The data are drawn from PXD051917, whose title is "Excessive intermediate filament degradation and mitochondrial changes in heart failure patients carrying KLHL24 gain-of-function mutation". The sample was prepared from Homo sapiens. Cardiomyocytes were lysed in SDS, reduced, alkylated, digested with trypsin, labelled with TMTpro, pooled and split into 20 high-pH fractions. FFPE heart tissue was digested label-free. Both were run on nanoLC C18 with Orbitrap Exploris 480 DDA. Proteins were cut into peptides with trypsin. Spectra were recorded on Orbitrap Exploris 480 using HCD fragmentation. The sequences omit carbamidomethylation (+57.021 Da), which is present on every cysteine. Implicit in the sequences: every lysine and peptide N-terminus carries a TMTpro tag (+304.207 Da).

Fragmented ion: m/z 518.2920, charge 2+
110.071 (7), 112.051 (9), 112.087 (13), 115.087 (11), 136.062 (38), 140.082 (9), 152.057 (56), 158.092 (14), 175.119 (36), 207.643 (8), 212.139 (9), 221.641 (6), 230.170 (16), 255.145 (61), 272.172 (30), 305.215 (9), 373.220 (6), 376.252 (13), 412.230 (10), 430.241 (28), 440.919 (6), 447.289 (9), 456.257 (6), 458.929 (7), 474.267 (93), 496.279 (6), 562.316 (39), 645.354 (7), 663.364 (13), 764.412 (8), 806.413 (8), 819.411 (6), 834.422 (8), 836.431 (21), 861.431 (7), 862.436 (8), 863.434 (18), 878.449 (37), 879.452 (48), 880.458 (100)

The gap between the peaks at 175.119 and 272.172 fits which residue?
Measured gap 97.053 versus residue mass 97.053: a match to proline (P).

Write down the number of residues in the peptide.
7 residues.

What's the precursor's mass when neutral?
1034.569 Da, the result of (m/z minus 1.00728) times 2.

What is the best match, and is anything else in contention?
AADTTPR (confidence 0.99)

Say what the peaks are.
immonium R-NH3 = 112.09, y1-NH3 = 158.09, y1 = 175.12, y2-NH3 = 255.15, y2 = 272.17, tag ion = 305.22, y3 = 373.22, b1 = 376.25, b2 = 447.29, y4-H2O = 456.26, y4 = 474.27, b3 = 562.32, b4-H2O = 645.35, b4 = 663.36, b5 = 764.41